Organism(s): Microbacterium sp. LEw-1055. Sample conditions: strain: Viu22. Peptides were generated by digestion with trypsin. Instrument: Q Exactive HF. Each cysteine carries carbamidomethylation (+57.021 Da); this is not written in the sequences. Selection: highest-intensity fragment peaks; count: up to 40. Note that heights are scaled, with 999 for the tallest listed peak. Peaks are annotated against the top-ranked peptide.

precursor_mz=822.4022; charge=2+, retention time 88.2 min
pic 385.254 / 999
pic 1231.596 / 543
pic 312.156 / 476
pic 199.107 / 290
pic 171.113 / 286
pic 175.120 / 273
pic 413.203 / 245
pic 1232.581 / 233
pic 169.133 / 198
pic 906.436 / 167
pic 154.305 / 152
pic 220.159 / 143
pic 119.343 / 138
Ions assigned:
175.12  y1
385.25  y3
906.44  y8
1231.60  y11
199.11  b2
413.20  b4
171.11  a2
312.16  PVD internal
Proposed sequence: TPVDPDISFGDDPLR
ID confidence: 0.90
Molecular formula: C72H110N18O26
Precursor mass error: +3.6 ppm
Matched intensity: 79%
Neutral mass: 1642.790 Da
Order taken from the database: T1-P2, V3-D4, P5-I7, S8-D12, P13-L14